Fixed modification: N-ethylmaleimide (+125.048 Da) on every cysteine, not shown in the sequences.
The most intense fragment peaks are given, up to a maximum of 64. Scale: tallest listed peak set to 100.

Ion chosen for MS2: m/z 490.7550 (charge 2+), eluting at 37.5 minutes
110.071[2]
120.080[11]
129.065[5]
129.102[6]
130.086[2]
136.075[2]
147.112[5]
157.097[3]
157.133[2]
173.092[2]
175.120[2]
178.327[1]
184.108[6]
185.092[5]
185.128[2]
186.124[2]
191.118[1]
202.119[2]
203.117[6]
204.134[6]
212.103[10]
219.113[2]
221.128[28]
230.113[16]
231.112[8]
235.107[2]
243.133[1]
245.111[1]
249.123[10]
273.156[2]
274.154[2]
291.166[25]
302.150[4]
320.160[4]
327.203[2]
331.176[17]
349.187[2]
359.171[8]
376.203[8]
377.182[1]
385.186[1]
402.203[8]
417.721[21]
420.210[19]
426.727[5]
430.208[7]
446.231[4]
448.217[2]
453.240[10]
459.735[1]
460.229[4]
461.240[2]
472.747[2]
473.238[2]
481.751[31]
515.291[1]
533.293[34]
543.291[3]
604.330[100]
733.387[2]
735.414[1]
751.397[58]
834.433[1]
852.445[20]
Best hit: GATFAIESGK
Confidence in the match: confident
Chemical formula: C43H69N11O15 | Theoretical neutral mass: 979.4975 Da | Matched intensity: 88% | Bonds covered: 8 of 9 | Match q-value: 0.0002 | Measured neutral mass: 979.495 Da | Residues whose order the peaks leave open: G1-A2
Assignments: 120.080 F immonium, 129.065 b(2), 129.102 y(1)-H2O, 130.086 y(1)-NH3, 147.112 y(1), 157.133 int AI-CO, 173.092 int AT, 185.128 int AI, 186.124 y(2)-H2O, 191.118 int FA-CO, 202.119 a(3), 204.134 y(2), 212.103 b(3)-H2O, 219.113 int FA, 221.128 int TF-CO, 230.113 b(3), 231.112 int TF-H2O, 243.133 int IE, 249.123 int TF, 273.156 y(3)-H2O, 291.166 y(3), 302.150 int ATF-H2O, 320.160 int ATF, 349.187 a(4), 359.171 b(4)-H2O, 376.203 y(7)(2+), 377.182 b(4), 402.203 y(4)-H2O, 417.721 y(8)-H2O(2+), 420.210 y(4), 426.727 y(8)(2+), 430.208 b(5)-H2O, 448.217 b(5), 453.240 y(9)-H2O(2+), 461.240 int FAIE, 481.751 p-H2O(2+), 533.293 y(5), 543.291 b(6)-H2O, 604.330 y(6), 733.387 y(7)-H2O, 751.397 y(7), 834.433 y(8)-H2O, 852.445 y(8)

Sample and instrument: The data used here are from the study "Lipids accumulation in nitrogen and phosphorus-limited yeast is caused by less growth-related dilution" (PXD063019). The study covers Yarrowia lipolytica and Rhodotorula toruloides. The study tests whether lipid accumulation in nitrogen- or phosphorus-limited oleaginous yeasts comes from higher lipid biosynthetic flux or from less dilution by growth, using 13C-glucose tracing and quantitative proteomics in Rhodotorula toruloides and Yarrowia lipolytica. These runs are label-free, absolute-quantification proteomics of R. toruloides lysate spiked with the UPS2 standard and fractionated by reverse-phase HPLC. Recorded for this sample: strain: IFO0880; material: cells; method: label-free data-dependent acquisition, Orbitrap Fusion Lumos. The digesting enzyme was trypsin. Precursor fragmentation: HCD.